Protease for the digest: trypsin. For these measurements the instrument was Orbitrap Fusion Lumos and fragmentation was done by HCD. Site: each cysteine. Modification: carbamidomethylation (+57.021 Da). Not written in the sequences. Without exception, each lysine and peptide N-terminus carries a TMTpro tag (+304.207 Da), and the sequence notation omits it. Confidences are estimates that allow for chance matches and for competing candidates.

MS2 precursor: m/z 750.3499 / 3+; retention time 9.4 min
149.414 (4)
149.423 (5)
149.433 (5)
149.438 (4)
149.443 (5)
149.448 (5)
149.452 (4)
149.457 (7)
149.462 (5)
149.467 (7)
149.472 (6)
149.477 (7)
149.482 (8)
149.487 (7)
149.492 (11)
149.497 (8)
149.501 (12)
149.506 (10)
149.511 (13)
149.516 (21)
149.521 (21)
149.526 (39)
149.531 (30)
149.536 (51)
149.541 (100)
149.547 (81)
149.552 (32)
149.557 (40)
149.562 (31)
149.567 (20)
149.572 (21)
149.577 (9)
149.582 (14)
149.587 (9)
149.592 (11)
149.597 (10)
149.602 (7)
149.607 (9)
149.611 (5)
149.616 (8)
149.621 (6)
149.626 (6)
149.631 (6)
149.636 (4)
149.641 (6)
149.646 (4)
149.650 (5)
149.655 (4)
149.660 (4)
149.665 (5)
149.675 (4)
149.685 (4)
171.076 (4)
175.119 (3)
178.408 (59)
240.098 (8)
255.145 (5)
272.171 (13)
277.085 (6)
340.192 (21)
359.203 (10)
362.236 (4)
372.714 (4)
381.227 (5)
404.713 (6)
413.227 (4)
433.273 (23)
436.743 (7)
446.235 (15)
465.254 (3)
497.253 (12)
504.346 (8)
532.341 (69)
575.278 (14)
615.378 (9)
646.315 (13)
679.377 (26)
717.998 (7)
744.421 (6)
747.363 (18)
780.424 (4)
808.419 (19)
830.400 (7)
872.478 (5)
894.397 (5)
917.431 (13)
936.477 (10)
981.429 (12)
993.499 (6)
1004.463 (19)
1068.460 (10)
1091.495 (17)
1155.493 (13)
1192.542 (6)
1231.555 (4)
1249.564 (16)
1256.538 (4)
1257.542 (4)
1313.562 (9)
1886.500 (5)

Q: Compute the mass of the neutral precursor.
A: 2248.028 Da, the result of (m/z minus 1.00728) times 3.

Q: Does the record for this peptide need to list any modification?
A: Yes; oxidation on M4 and oxidation on M12.

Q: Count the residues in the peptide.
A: 19 residues long.

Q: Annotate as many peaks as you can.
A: 175.119 [y1], 255.145 [y2-NH3], 272.171 [y2], 359.203 [y3], 362.236 [b1], 433.273 [b2], 446.235 [y4], 504.346 [a3], 532.341 [b3], 575.278 [y5], 615.378 [b4-CH4SO], 646.315 [y6], 679.377 [b4], 744.421 [b5-CH4SO], 747.363 [y7], 780.424 [a5], 808.419 [b5], 830.400 [y8-CH4SO], 872.478 [b6-CH4SO], 894.397 [y8], 917.431 [y9-CH4SO], 936.477 [b6], 981.429 [y9], 993.499 [b7], 1004.463 [y10-CH4SO], 1068.460 [y10], 1091.495 [y11-CH4SO], 1155.493 [y11], 1192.542 [y12-CH4SO], 1249.564 [y13-CH4SO], 1256.538 [y12], 1257.542 [y12+i], 1313.562 [y13]

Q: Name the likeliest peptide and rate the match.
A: GAVM[Oxidation]EQGTSSSM[Oxidation]TAESSPR
Reliability: secure
Not ruled out: n/a